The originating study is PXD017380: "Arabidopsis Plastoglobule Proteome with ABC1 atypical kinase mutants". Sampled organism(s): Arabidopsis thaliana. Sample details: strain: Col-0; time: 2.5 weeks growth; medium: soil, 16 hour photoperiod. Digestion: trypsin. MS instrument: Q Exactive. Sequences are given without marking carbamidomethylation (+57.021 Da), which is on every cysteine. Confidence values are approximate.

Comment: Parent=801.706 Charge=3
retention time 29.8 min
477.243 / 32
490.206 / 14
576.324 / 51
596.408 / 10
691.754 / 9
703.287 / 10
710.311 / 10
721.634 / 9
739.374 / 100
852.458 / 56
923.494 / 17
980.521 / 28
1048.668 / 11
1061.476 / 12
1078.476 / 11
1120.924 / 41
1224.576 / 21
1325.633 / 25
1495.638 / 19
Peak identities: [(477.243, "y4"), (739.374, "y6"), (852.458, "y7"), (923.494, "y8"), (980.521, "y9"), (1224.576, "y11"), (1325.633, "y12"), (490.206, "b9^2"), (1078.476, "b10"), (703.287, "b13-18^2")]
Sequence: ATEDKSAEM(ox)VTDEGAIYVTSNR (prob. 0.90)
Modifications: oxidation on M9; Calculated mass: 2402.0907 Da; Share of listed intensity explained: 65%; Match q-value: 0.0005; Observed mass: 2402.096 Da